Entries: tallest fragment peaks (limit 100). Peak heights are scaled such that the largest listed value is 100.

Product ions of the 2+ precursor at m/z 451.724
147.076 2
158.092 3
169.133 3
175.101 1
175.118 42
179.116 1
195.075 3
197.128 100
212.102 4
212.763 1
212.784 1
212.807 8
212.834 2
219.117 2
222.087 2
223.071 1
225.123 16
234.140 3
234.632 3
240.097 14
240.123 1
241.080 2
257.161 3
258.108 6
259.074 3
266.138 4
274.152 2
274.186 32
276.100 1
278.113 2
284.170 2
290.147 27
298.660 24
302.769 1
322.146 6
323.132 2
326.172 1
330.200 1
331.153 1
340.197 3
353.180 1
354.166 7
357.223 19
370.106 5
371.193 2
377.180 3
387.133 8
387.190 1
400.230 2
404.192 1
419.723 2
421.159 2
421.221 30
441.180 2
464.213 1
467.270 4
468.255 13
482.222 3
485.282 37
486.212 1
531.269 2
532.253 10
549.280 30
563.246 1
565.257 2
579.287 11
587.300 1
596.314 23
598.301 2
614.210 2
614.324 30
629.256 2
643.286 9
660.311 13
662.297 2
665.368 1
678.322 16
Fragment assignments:
m/z 158.09: y1-NH3
m/z 175.12: y1
m/z 197.13: a2
m/z 225.12: b2
m/z 240.10: EQ-H2O internal
m/z 257.16: y2-NH3
m/z 258.11: EQ internal
m/z 274.19: y2
m/z 276.10: QM[Oxidation] internal
m/z 326.17: a3
m/z 331.15: y5-NH3++
m/z 353.18: IEQ-H2O internal
m/z 354.17: b3
m/z 357.22: y3-CH4SO
m/z 371.19: IEQ internal
m/z 404.19: y3-NH3
m/z 419.72: precursor-CH4SO++
m/z 421.22: y3
m/z 464.21: b4-H2O
m/z 482.22: b4
m/z 485.28: y4-CH4SO
m/z 531.27: y4-H2O
m/z 532.25: y4-NH3
m/z 549.28: y4
m/z 565.26: b5-CH4SO
m/z 614.32: y5-CH4SO
m/z 629.26: b5
m/z 660.31: y5-H2O
m/z 678.32: y5
Possible peptides: {"[Gln->pyro-Glu]-QIEQM[Oxidation]VR": "confident"}
Modifications: cyclisation to pyroglutamate on the N-terminus and oxidation on M5; Chemical formula: C37H63N11O13S; Explained intensity: 67%; Backbone bonds with an ion: 5 of 6; Order taken from the database: Q1-I2

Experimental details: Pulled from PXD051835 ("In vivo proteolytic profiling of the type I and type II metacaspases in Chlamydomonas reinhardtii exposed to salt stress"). In terms of species, the sample is from Chlamydomonas reinhardtii. Sample details: material: cells; extract: N-terminal peptides enriched by strong cation exchange; mix: wild type (light label) and metacaspase mutant (heavy label). Proteins were proteolysed with trypsin. Setup: Q Exactive HF, HCD.